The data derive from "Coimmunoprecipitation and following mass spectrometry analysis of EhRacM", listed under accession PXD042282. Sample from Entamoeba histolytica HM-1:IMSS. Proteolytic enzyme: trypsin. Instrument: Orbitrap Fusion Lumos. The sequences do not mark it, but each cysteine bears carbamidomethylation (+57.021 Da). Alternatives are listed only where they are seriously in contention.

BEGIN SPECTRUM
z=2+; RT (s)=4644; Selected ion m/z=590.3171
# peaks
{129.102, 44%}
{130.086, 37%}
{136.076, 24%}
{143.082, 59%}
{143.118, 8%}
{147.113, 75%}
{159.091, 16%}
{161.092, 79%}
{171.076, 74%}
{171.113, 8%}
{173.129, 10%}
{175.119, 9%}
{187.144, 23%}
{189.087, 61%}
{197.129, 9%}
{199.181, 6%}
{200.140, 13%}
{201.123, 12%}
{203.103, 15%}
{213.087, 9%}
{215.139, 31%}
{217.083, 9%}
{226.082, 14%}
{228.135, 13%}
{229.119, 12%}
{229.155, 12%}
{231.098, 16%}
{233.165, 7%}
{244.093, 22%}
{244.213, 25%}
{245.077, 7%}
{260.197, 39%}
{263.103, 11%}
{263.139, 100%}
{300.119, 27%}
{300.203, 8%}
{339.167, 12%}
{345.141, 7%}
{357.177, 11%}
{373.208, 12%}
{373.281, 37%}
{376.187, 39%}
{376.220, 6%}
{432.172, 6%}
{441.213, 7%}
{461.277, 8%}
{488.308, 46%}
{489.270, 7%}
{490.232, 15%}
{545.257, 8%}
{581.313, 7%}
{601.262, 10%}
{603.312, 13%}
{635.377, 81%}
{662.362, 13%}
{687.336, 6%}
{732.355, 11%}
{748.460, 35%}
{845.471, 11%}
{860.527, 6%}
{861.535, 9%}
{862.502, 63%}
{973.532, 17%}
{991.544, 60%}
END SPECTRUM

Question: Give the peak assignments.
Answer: 635.377 y5; 161.092 a2; 147.113 y1; 171.076 b2-H2O; 862.502 y7; 189.087 b2; 991.544 y8; 488.308 y4; 129.102 y1-H2O; 260.197 y2; 376.187 internal LFD; 130.086 y1-NH3; 373.281 y3; 748.460 y6; 300.119 b3-H2O; 244.093 internal EN; 973.532 y8-H2O; 231.098 internal TE; 203.103 internal TE-CO; 490.232 internal NLFD; 226.082 internal EN-H2O; 228.135 internal NL; 200.140 internal NL-CO; 339.167 internal ENL-H2O; 201.123 internal DL-CO; 229.119 internal DL; 845.471 y7-NH3; 263.103 internal FD; 357.177 internal ENL; 213.087 internal TE-H2O; 545.257 b5; 345.141 internal TEN; 489.270 internal LFDL; 581.313 precursor-H2O++; 432.172 b4

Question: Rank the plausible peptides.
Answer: STENLFDLIK
Chance of being right: 99%

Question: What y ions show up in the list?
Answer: y1, y2, y3, y4, y5, y6, y7 and y8.

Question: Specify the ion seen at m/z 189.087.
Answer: m/z 189.087 = b2; the first 2 residues (ST), charge 1+.

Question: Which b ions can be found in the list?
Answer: b2, b4 and b5.